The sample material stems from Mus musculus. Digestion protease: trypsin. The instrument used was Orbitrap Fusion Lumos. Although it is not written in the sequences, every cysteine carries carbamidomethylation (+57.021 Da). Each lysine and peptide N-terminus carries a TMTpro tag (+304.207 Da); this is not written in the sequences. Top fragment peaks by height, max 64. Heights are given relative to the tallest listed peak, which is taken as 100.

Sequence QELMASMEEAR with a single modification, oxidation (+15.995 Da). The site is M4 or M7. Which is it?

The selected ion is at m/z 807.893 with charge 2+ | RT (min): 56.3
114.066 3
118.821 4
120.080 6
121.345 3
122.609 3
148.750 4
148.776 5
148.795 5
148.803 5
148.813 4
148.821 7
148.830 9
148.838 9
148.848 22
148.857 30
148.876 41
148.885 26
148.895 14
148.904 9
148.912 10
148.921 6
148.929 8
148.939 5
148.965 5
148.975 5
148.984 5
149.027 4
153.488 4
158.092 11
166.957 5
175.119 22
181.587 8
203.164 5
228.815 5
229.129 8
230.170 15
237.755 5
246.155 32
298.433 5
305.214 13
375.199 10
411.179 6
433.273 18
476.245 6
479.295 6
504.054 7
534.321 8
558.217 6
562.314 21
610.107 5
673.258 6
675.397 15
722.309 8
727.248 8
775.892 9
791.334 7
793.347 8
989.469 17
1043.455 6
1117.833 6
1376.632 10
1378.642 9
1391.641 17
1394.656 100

A fit to y6 at 722.309 and y7 at 793.347 is obtained with M4 and not with M7. QELM(ox)ASMEEAR, with M4 as the site.

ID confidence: 98%
Labelled peaks:
158.092: y1-NH3
175.119: y1
229.129: y2-NH3
246.155: y2
305.214: tag ion
375.199: y3
433.273: b1
534.321: a2
562.314: b2
675.397: b3
722.309: y6
775.892: p-CH4SO(2+)
793.347: y7
989.469: y9-CH4SO